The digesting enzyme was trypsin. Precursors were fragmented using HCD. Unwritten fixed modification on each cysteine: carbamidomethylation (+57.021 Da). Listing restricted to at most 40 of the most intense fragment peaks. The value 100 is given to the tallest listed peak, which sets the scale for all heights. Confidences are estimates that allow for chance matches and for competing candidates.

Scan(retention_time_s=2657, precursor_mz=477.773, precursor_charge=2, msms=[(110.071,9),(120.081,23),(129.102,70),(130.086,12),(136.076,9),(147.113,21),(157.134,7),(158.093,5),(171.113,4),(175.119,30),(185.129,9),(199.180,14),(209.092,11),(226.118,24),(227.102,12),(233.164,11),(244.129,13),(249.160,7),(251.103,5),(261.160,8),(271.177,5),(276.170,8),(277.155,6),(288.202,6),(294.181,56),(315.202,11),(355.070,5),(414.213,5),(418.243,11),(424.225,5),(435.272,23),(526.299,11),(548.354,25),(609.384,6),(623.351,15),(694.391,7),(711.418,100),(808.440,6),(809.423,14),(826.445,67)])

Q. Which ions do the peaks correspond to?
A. 175.119 [y_1 +R] | 288.202 [y_2 +L] | 435.272 [y_3 +F] | 548.354 [y_4 +I] | 711.418 [y_5 +Y] | 826.445 [y_6 +N(+0.98)] | 244.129 [b_2 +KN(+0.98)] | 158.093 [y_1-NH3] | 271.177 [y_2-NH3] | 418.243 [y_3-NH3] | 694.391 [y_5-NH3] | 809.423 [y_6-NH3] | 226.118 [b_2-H2O] | 227.102 [b_2-NH3] | 233.164 [int(IF-CO)] | 249.160 [int(YI-CO)] | 261.160 [int(IF)] | 277.155 [int(YI)] | 424.225 [int(YIF)] | 120.081 [imm F] | 136.076 [imm Y]

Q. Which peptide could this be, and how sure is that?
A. KN(+0.98)YIFLR, very strong

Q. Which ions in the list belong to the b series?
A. b2.

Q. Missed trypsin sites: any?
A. 1 (after K1).

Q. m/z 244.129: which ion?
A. Assignment for m/z 244.129: b_2, i.e. the first 2 residues (KN), charge 1+.

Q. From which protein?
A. mRNA export factor RAE1 (RAE1, P78406), residues 350 to 356.